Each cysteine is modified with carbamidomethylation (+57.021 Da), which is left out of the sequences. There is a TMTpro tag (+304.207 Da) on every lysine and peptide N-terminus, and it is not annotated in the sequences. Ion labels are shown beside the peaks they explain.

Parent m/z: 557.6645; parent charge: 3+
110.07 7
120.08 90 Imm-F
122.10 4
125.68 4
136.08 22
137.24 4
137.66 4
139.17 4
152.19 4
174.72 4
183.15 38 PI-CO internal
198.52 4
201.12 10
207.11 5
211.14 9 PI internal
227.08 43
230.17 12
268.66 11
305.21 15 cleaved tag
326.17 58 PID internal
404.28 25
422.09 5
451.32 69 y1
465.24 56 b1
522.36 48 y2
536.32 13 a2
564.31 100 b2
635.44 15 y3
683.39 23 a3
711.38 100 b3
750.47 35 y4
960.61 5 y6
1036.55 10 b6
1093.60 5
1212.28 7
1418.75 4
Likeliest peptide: CVFPIDLAK, near certain, 99%
Modifications: only the fixed ones
Chemical formula: C65[13C]14H129N13[15N]4O19S
Monoisotopic mass: 1669.9722 Da
Precursor mass error: -0.3 ppm
Share of listed intensity explained: 78%
Cleavages seen: 7 of 8
Order not shown by the fragments: P4-I5

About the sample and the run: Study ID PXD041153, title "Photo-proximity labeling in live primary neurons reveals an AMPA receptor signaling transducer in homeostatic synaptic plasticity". Sample source (organism): Rattus norvegicus. The peptides come from proteins digested with trypsin. Data acquired on Orbitrap Exploris 480. Where isotope peaks gave a fragment's charge, it was converted to its singly charged m/z.